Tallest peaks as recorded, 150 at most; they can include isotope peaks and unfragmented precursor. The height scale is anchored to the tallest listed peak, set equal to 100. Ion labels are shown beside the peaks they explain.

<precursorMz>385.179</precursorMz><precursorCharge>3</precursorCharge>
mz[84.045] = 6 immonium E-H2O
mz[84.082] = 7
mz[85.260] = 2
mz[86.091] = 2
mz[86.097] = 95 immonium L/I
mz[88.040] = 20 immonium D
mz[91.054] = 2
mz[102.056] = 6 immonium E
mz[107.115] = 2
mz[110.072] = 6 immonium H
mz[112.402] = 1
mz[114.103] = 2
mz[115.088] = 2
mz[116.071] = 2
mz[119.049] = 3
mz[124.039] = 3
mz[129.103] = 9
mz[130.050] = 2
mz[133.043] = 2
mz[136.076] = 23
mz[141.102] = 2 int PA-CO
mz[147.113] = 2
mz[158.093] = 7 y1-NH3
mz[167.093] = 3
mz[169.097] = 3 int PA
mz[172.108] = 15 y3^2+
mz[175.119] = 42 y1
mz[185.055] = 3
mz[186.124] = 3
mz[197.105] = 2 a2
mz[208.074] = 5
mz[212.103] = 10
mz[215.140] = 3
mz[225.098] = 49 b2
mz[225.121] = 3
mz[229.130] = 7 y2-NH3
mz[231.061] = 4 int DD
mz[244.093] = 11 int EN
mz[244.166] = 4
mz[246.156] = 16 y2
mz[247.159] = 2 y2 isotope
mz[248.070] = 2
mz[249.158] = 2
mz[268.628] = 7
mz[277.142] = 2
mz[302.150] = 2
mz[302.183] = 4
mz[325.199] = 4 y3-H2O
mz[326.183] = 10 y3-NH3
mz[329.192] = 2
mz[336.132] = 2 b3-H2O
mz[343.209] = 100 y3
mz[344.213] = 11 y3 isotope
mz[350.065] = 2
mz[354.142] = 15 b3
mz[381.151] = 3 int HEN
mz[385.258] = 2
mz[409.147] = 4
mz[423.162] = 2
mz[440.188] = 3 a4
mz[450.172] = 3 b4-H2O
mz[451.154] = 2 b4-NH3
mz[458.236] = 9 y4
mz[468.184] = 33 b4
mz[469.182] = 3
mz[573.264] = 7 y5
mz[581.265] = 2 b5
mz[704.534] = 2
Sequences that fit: {"SHENIDDPAR": "high"}
Theoretical neutral mass: 1152.5160 Da; Backbone bonds with an ion: 8 of 9; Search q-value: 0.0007; Precursor neutral mass: 1152.515 Da

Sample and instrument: The sample was sourced from Arabidopsis thaliana. Sample details: strain: Col-0; genotype: wild type; extract: heat-stable protein fraction. Proteolysis: trypsin. Run on Q Exactive HF, fragmented with HCD.